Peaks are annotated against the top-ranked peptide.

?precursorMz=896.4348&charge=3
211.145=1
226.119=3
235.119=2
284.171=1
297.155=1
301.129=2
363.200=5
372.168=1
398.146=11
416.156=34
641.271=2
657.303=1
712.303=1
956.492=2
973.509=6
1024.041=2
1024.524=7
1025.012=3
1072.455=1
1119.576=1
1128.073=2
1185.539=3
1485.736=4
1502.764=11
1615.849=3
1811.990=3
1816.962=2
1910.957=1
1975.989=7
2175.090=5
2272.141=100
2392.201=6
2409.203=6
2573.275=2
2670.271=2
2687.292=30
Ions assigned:
  363.200 y3
  973.509 y8
  1502.764 y13
  1615.849 y14
  1975.989 y17
  2175.090 y19
  2272.141 y20
  2409.203 y21
  416.156 b3
  641.271 b5
  712.303 b6
  1072.455 b9
  1185.539 b10
  1485.736 y13-NH3
  1128.073 y20-NH3++
  398.146 b3-H2O
  2687.292 precursor
  211.145 int. IP
  226.119 int. PQ
  235.119 int. HP
  297.155 int. PQA
  301.129 int. YH
  657.303 int. PQAC(+57.02)SI
Putative peptide: DYHPQAC(+57.02)SIIPGVFEPIERDTSR
Match probability: 90%
Not ruled out: none close
PTMs: carbamidomethylation on C7
Chemical formula: C117H179N33O38S
Explained intensity: 87%
Bonds covered: 9 of 22
Stretches of unproven order: D1-Y2, C7-I9, P11-E15, P16-D20, T21-R23

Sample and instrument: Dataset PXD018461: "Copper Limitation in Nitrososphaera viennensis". Biological source: Nitrososphaera viennensis EN76. Proteins were proteolysed with trypsin. Source instrument: Q Exactive Plus. Peaks come from MaxQuant's processed lists, in which most multiply charged fragments are given as 1+.